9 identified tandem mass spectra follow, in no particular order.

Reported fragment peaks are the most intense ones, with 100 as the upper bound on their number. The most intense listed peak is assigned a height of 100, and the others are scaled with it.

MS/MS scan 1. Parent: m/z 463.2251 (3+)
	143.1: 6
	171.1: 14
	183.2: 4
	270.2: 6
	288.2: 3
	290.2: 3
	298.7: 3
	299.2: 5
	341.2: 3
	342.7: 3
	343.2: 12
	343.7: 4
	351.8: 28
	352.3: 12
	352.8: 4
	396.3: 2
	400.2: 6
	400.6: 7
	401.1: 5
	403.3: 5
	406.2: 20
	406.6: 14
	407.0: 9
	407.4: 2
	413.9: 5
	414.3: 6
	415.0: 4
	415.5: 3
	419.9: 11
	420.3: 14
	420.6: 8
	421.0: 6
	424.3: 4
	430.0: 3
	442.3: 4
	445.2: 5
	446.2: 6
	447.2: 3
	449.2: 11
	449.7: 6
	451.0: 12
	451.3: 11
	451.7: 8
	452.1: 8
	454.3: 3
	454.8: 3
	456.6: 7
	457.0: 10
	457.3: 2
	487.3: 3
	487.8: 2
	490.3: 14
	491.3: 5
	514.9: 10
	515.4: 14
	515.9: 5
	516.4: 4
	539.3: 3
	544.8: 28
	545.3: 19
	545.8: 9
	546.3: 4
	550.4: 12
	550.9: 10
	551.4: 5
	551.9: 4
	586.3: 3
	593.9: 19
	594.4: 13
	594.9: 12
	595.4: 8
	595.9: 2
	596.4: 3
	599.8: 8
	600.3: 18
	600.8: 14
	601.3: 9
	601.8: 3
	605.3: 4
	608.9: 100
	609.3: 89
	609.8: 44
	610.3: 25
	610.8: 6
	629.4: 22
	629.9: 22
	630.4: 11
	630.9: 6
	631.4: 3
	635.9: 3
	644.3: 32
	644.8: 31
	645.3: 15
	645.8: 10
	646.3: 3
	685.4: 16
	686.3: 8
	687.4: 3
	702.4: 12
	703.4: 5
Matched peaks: 290.2 -> y2; 403.3 -> y3; 490.3 -> y4; 605.3 -> y5; 702.4 -> y6; 351.8 -> y6(2+); 544.8 -> y9(2+); 608.9 -> y10(2+); 644.3 -> y11(2+); 171.1 -> b2; 299.2 -> b3; 414.3 -> b4; 685.4 -> b6; 449.2 -> b8(2+); 457.0 -> p-H2O(3+); 491.3 -> y4 iso1; 686.3 -> b6 iso1; 703.4 -> y6 iso1
Proposed sequence: VAQDRDPDSIDR at M+1
Reliability: 99%
Other candidates: nothing close

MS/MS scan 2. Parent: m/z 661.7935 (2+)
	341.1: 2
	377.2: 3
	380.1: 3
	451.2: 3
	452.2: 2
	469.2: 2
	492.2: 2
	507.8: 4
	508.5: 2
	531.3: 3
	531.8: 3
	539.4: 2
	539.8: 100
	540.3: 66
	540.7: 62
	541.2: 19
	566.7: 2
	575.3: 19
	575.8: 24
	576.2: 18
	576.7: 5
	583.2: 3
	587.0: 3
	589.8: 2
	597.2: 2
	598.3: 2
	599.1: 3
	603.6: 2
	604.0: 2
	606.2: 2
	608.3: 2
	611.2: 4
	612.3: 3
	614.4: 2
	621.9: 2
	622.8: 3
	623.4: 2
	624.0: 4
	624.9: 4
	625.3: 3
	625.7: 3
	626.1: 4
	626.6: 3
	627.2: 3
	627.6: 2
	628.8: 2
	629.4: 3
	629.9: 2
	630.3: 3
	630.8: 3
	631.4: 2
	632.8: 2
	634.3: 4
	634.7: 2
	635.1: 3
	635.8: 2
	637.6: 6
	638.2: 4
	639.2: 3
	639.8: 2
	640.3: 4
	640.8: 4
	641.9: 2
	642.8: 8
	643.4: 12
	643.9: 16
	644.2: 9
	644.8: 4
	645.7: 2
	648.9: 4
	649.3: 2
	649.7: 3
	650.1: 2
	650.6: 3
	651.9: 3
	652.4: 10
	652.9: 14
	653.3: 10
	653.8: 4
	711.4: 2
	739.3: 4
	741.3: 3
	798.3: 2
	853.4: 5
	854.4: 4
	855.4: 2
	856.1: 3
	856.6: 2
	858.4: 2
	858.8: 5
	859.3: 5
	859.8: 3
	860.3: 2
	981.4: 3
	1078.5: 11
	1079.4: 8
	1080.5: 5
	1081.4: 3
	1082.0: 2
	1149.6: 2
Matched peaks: 377.2 -> y3; 611.2 -> y5; 739.3 -> y6; 853.4 -> y7; 981.4 -> y9; 1078.5 -> y10; 539.8 -> y10(2+); 1149.6 -> y11; 575.3 -> y11(2+); 341.1 -> b4; 583.2 -> b7; 798.3 -> b9; 451.2 -> b6-H2O; 652.4 -> p-H2O(2+); 1079.4 -> y10 iso1
Proposed sequence: ATAPGANQSM[Oxidation]SDR at M+1
Reliability: 99%
Other candidates: nothing close

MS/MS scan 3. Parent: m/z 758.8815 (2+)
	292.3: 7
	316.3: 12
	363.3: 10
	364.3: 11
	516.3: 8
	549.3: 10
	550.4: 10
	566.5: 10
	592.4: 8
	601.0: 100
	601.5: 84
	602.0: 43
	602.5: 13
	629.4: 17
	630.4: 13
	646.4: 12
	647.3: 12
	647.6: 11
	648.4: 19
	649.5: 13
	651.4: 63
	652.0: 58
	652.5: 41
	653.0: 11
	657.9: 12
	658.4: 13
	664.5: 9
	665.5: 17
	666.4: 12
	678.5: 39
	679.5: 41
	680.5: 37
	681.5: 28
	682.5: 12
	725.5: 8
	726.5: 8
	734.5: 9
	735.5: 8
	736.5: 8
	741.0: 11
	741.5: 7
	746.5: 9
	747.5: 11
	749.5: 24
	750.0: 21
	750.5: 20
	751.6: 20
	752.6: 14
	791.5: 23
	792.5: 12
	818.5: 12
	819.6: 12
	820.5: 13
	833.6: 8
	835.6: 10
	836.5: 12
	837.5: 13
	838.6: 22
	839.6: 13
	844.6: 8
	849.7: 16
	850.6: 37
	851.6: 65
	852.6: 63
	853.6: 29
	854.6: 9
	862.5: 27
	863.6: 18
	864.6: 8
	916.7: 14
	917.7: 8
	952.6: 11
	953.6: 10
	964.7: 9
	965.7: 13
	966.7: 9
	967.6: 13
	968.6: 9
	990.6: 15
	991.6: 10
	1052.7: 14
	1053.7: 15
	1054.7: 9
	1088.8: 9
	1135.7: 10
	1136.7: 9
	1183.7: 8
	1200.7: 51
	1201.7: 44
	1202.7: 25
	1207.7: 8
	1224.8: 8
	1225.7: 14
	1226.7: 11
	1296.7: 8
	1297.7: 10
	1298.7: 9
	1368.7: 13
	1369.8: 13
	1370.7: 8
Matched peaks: 549.3 -> y4; 678.5 -> y5; 791.5 -> y6; 862.5 -> y7; 990.6 -> y8; 1200.7 -> y10; 601.0 -> y10(2+); 651.4 -> y11(2+); 316.3 -> b3; 725.5 -> b7; 838.6 -> b8; 967.6 -> b9; 844.6 -> y7-H2O; 1183.7 -> y10-NH3; 820.5 -> b8-H2O; 749.5 -> p-H2O(2+); 792.5 -> y6 iso1; 839.6 -> b8 iso1; 863.6 -> y7 iso1; 968.6 -> b9 iso1; 991.6 -> y8 iso1; 1201.7 -> y10 iso1
Proposed sequence: DVTPLQAIEEMNR at M+1
Reliability: 90%
Other candidates: nothing close

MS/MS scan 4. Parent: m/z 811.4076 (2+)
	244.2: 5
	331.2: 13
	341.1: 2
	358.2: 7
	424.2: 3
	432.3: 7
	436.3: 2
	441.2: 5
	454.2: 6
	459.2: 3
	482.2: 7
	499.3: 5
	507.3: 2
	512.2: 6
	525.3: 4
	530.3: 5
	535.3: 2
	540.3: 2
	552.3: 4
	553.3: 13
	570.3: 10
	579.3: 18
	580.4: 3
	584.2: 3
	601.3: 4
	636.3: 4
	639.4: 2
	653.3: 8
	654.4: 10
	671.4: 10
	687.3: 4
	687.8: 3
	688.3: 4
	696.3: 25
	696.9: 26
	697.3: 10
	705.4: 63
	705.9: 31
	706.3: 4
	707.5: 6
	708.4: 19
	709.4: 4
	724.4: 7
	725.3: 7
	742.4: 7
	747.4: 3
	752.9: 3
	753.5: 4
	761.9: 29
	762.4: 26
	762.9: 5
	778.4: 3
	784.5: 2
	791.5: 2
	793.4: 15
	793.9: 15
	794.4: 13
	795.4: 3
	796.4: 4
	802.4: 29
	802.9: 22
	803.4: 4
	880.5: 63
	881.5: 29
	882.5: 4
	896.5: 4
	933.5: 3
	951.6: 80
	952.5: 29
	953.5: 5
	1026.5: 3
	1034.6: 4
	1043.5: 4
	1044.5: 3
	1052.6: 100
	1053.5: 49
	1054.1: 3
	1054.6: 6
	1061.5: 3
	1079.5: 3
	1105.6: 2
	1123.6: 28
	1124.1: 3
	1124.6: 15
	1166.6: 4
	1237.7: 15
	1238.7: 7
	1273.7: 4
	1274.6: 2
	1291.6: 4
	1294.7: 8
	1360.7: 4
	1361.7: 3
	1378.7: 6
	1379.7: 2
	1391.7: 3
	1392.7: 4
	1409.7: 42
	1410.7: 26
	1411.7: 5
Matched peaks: 244.2 -> y2; 331.2 -> y3; 432.3 -> y4; 579.3 -> y5; 708.4 -> y6; 880.5 -> y8; 951.6 -> y9; 1052.6 -> y10; 1123.6 -> y11; 1237.7 -> y12; 1294.7 -> y13; 1409.7 -> y14; 705.4 -> y14(2+); 761.9 -> y15(2+); 499.3 -> b5; 570.3 -> b6; 671.4 -> b7; 742.4 -> b8; 1043.5 -> b11; 1291.6 -> b13; 1378.7 -> b14; 791.5 -> y7-H2O; 933.5 -> y9-H2O; 1034.6 -> y10-H2O; 1105.6 -> y11-H2O; 1391.7 -> y14-H2O; 1392.7 -> y14-NH3; 696.3 -> y14-H2O(2+); 482.2 -> b5-NH3; 552.3 -> b6-H2O; 553.3 -> b6-NH3; 653.3 -> b7-H2O; 654.4 -> b7-NH3; 724.4 -> b8-H2O; 725.3 -> b8-NH3; 796.4 -> b9-NH3; 896.5 -> b10-H2O; 1026.5 -> b11-NH3; 1273.7 -> b13-H2O; 1360.7 -> b14-H2O; 802.4 -> p-H2O(2+); 580.4 -> y5 iso1; 709.4 -> y6 iso1; 881.5 -> y8 iso1; 952.5 -> y9 iso1; 1044.5 -> b11 iso1; 1053.5 -> y10 iso1; 1238.7 -> y12 iso1; 1379.7 -> b14 iso1; 1410.7 -> y14 iso1
Proposed sequence: VLN[Deamidated]GNATAATEFTSPK
Reliability: 98%
Other candidates: nothing close

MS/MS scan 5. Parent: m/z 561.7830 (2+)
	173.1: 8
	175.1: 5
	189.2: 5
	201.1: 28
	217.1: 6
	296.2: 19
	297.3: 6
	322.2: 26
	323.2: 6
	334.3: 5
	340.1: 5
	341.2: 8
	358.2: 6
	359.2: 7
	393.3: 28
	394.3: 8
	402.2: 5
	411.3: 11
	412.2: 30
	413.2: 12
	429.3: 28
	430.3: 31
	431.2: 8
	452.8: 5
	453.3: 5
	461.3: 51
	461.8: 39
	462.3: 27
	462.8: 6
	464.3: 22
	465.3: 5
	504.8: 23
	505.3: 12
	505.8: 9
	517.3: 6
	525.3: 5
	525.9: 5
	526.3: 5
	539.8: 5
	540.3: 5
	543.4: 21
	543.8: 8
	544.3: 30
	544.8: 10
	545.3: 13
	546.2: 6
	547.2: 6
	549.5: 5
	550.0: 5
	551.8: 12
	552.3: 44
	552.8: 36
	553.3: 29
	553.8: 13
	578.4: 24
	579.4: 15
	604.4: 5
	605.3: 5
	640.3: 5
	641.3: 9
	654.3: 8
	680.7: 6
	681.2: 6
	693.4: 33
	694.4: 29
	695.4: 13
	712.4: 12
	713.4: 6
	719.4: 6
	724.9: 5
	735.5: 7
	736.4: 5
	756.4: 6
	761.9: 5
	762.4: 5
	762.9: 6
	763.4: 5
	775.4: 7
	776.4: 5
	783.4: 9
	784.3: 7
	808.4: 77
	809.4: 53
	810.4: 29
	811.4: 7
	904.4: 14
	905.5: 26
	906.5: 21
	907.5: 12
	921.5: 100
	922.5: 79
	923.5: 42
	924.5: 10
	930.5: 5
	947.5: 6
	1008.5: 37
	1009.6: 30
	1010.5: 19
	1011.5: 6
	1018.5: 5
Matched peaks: 175.1 -> y1; 322.2 -> y2; 393.3 -> y3; 464.3 -> y4; 578.4 -> y5; 693.4 -> y6; 808.4 -> y7; 921.5 -> y8; 461.3 -> y8(2+); 1008.5 -> y9; 504.8 -> y9(2+); 201.1 -> b2; 429.3 -> b4; 544.3 -> b5; 947.5 -> b9; 904.4 -> y8-NH3; 296.2 -> b3-H2O; 411.3 -> b4-H2O; 526.3 -> b5-H2O; 640.3 -> b6-H2O; 641.3 -> b6-NH3; 712.4 -> b7-NH3; 783.4 -> b8-NH3; 930.5 -> b9-NH3; 173.1 -> a2; 552.3 -> p-H2O(2+); 394.3 -> y3 iso1; 465.3 -> y4 iso1; 713.4 -> b7-NH3 iso1; 1009.6 -> y9 iso1
Proposed sequence: ISLDDNAAFR at M+1
Reliability: 99%
Other candidates: nothing close

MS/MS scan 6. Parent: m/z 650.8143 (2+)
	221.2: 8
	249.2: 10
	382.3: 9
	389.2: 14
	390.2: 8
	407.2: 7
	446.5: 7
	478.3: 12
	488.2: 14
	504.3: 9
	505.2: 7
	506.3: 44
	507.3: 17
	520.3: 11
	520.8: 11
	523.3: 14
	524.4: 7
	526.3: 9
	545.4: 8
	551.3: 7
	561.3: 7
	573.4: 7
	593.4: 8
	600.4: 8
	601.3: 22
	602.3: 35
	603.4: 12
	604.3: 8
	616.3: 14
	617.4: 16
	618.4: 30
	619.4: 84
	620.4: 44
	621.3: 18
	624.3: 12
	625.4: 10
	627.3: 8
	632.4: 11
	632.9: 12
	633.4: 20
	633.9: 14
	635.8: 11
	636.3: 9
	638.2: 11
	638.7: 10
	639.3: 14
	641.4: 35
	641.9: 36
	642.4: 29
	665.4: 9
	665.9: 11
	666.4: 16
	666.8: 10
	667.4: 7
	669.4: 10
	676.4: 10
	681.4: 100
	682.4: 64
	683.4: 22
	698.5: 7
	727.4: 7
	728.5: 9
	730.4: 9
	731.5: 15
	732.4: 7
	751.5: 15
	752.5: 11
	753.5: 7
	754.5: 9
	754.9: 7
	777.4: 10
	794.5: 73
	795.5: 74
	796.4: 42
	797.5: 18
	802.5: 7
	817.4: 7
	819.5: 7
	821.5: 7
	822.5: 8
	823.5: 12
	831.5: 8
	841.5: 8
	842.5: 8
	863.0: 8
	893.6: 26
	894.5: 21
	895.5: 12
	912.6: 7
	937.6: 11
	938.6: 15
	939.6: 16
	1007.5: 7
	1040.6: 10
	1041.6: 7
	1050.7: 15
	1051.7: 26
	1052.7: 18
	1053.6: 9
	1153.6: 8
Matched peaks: 523.3 -> y4; 624.3 -> y5; 681.4 -> y6; 794.5 -> y7; 893.6 -> y8; 1040.6 -> y9; 520.8 -> y9(2+); 407.2 -> b4; 506.3 -> b5; 619.4 -> b6; 676.4 -> b7; 777.4 -> b8; 1153.6 -> b11; 389.2 -> b4-H2O; 488.2 -> b5-H2O; 601.3 -> b6-H2O; 478.3 -> a5; 641.4 -> p-H2O(2+); 507.3 -> b5 iso1; 620.4 -> b6 iso1; 1041.6 -> y9 iso1
Proposed sequence: DGSFVLGTNDFK at M+1
Reliability: 99%
Other candidates: nothing close

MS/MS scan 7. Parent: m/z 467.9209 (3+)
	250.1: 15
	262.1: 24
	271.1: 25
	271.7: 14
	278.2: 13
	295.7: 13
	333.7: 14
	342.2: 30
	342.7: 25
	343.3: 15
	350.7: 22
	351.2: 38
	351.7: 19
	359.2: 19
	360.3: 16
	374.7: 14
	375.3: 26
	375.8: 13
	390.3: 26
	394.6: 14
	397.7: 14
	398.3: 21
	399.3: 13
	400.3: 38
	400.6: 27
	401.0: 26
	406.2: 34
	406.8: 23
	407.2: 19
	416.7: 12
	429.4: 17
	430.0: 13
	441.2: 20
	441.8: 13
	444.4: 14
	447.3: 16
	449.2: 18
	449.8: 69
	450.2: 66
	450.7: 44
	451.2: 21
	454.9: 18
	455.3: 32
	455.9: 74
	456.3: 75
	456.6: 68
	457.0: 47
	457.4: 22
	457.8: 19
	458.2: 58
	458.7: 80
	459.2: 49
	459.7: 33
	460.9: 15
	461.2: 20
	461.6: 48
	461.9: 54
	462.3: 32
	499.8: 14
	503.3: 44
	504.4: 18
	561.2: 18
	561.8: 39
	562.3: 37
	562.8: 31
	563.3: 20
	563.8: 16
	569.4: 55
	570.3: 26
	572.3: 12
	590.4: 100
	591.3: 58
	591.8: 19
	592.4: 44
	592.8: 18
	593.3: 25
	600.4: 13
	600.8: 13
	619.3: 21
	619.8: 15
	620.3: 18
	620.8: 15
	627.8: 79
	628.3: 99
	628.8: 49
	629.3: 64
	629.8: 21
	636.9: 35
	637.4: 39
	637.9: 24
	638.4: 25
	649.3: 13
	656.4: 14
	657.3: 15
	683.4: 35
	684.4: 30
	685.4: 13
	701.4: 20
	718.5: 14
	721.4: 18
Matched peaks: 262.1 -> y2; 390.3 -> y3; 503.3 -> y4; 590.4 -> y5; 718.5 -> y6; 416.7 -> y7(2+); 359.2 -> b3; 456.3 -> b4; 569.4 -> b5; 683.4 -> b6; 342.2 -> b6(2+); 406.2 -> b7(2+); 449.8 -> b8(2+); 627.8 -> b11(2+); 461.9 -> p-H2O(3+); 504.4 -> y4 iso1
Proposed sequence: SDRPLNQSIKDK at M+1
Reliability: 99%
Other candidates: nothing close

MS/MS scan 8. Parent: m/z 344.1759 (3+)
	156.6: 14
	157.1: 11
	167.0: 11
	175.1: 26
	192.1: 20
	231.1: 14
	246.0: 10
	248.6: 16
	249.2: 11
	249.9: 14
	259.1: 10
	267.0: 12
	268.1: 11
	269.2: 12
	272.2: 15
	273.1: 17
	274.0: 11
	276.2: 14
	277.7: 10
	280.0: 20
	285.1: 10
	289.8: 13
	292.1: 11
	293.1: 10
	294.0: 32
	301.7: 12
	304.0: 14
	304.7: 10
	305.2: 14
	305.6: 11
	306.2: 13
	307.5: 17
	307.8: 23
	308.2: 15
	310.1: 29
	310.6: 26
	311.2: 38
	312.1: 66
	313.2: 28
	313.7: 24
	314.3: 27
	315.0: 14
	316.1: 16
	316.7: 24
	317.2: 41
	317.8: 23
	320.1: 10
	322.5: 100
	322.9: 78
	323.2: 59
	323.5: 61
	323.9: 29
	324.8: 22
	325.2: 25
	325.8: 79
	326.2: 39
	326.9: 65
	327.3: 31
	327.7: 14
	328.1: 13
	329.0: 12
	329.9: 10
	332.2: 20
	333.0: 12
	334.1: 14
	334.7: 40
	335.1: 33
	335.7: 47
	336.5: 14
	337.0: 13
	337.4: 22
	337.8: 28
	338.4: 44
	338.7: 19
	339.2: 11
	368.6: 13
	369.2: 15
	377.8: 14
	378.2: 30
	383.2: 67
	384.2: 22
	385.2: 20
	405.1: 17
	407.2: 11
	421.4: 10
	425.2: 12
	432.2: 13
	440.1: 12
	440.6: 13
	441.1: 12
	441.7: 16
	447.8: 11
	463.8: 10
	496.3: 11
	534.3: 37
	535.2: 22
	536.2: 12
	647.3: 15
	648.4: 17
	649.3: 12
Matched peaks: 175.1 -> y1; 312.1 -> y2; 383.2 -> y3; 496.3 -> y4; 377.8 -> y6(2+); 405.1 -> b3; 534.3 -> b4; 647.3 -> b5; 384.2 -> y3 iso1
Proposed sequence: M[Oxidation]KEELAHR at M+1
Reliability: 99%
Other candidates: nothing close

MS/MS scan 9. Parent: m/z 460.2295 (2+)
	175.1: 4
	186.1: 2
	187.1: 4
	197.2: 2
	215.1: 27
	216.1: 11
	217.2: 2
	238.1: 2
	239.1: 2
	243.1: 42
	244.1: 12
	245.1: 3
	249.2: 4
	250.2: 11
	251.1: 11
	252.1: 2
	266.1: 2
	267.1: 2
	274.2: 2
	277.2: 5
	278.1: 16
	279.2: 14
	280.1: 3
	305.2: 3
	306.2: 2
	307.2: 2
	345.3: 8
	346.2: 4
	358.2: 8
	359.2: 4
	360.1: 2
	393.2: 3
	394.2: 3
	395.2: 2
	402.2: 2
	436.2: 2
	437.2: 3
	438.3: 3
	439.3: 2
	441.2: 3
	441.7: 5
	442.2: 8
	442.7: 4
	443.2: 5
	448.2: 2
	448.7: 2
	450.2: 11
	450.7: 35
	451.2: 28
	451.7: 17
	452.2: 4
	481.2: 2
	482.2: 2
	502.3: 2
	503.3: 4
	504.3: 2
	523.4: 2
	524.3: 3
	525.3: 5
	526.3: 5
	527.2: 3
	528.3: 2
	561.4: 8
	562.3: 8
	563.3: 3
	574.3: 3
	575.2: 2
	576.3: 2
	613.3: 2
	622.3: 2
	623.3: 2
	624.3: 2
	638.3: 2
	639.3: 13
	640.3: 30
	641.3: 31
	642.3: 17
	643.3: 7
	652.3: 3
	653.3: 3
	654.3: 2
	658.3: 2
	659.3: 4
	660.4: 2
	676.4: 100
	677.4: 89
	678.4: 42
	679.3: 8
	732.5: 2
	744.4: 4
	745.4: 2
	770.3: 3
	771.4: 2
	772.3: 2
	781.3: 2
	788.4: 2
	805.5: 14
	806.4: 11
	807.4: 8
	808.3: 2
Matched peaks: 175.1 -> y1; 345.3 -> y3; 561.4 -> y5; 676.4 -> y6; 805.5 -> y7; 243.1 -> b2; 358.2 -> b3; 574.3 -> b5; 744.4 -> b7; 441.2 -> b4-H2O; 215.1 -> a2; 442.2 -> y4-H2O or b4-NH3; 450.7 -> p-H2O(2+); 745.4 -> b7 iso1
Proposed sequence: IEDTDAVR at M+1
Reliability: 99%
Other candidates: nothing close

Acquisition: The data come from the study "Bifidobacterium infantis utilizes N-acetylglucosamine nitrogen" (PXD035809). Organisms in this study: Bifidobacterium longum subsp. infantis and Bifidobacterium longum subsp. infantis ATCC 15697 = JCM 1222 = DSM 20088. The study tests whether Bifidobacterium longum subsp. infantis can use the nitrogen in N-acetylglucosamine (NAG), an amino sugar residue of human milk oligosaccharides, as a nitrogen source. The type strain was grown in modified MRS with complex nitrogen, L-cysteine only, or L-cysteine plus NAG, in triplicate. Some cultures carried 15N-labeled NAG or 15N-labeled L-cysteine so that incorporation into the proteome could be tracked and compared. Proteins were subjected to digestion with trypsin. Recorded on Orbitrap Fusion. Fragments were measured at unit resolution, so match them within 0.5 m/z.